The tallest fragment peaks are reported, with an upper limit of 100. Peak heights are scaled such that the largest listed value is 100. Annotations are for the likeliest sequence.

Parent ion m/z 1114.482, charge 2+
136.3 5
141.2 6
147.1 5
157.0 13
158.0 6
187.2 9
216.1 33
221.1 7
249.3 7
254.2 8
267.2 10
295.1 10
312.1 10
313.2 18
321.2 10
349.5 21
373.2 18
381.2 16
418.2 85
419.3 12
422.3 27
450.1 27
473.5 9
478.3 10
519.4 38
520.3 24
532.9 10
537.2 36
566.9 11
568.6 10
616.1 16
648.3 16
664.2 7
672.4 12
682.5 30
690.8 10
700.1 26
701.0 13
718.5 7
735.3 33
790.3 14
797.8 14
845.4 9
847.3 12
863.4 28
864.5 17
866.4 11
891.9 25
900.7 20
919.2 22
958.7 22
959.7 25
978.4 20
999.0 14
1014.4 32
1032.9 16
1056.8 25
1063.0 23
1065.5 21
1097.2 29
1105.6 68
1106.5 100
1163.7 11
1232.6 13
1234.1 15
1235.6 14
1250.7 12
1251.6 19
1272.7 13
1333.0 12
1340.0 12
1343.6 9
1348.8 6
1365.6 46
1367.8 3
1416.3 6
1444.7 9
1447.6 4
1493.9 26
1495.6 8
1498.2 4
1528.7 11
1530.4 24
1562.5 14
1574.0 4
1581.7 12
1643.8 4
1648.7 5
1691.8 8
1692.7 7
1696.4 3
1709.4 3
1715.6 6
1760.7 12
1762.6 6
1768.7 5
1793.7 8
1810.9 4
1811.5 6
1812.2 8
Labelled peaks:
m/z 147.1: y1
m/z 321.2: y3
m/z 418.2: y4
m/z 519.4: y5
m/z 648.3: y6
m/z 735.3: y7
m/z 1106.5: y10
m/z 1163.7: y11
m/z 1250.7: y12
m/z 1365.6: y13
m/z 1528.7: y14
m/z 1691.8: y15
m/z 958.7: y17^2
m/z 313.2: b3
m/z 450.1: b4
m/z 537.2: b5
m/z 863.4: b7
m/z 978.4: b8
m/z 1065.5: b9
m/z 1235.6: b11
m/z 1810.9: b16
m/z 216.1: y2-18
m/z 1232.6: y12-18
m/z 1760.7: y16-18
m/z 295.1: b3-18
m/z 845.4: b7-18
m/z 1793.7: b16-17
m/z 672.4: a6
m/z 1105.6: prec-18^2
m/z 136.3: imm(Y)
m/z 419.3: y4 13C
m/z 864.5: b7 13C
Best match: PSQHSYYDSGLEESETPSSK, probability 99%
Modifications: none
Calculated mass: 2226.9553 Da
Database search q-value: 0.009
From protein: Protocadherin 1 (Pcdh1, F7BJK1)
Protein positions: 892-911
Taxon: Mus musculus
Precursor neutral mass: 2226.949 Da
Termini: one end was not made by the enzyme
Order taken from the database: P1-Q3

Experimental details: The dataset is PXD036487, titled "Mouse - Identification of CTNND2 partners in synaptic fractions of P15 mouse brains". The sample comes from Mus musculus. Sample details: strain: Swiss; material: brain synaptic membrane fraction; time: postnatal day 15. Enzymatic digestion was performed using trypsin. Data were collected with HCD fragmentation on Orbitrap Fusion. Fragment m/z values are accurate only to about 0.5.